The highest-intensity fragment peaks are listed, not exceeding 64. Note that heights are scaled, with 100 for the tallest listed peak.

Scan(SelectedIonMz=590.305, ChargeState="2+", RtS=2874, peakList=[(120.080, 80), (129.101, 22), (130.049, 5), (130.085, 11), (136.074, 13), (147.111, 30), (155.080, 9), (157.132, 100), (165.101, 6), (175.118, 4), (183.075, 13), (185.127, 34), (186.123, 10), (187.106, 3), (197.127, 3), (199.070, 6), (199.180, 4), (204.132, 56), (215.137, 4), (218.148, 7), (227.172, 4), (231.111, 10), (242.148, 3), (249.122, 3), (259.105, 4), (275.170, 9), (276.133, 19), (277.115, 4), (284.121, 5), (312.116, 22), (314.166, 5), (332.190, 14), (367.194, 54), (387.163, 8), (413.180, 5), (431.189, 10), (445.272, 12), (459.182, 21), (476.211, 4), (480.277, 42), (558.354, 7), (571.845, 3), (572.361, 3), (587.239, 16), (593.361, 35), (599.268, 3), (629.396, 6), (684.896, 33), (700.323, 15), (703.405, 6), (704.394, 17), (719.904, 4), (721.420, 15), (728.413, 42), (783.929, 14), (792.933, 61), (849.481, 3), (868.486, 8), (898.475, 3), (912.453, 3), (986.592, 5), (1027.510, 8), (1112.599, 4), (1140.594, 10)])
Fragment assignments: imm(F) (120.080) | y1-H2O (129.101) | y1-NH3 (130.085) | imm(Y) (136.074) | y1 (147.111) | a2 (155.080) | b2 (183.075) | y2-H2O (186.123) | y2-NH3 (187.106) | IL-CO internal (199.180) | y2 (204.132) | IL internal (227.172) | QI internal (242.148) | EF-CO internal (249.122) | EF-H2O internal (259.105) | FQ internal (276.133) | EF internal (277.115) | a3 (284.121) | b3 (312.116) | y3 (367.194) | a4 (431.189) | b4 (459.182) | AEFQ internal (476.211) | y4 (480.277) | b5 (587.239) | y5 (593.361) | b6 (700.323) | y6-NH3 (704.394) | y6 (721.420) | y7 (868.486)
Top candidate: [Gln->pyro-Glu]-QAEFQILYGK, probability 0.99
Modifications: cyclisation to pyroglutamate on the N-terminus
Matched intensity: 55%
Bonds covered: 8 of 9
Precursor neutral mass: 1178.595 Da
Likely interfering peptide: ALESPERPFLAILGGAK, charge 3, m/z 590.34; its peaks: b2 (185.127) | y2 (218.148) | y3 (275.170) | b3 (314.166) | y4 (332.190) | y5 (445.272) | y6 (558.354) | y7 (629.396) | y10 (986.592) | b9 (1027.510) | b10 (1140.594)

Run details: The proteins underwent trypsin digestion. Setup: Orbitrap Exploris 480, HCD.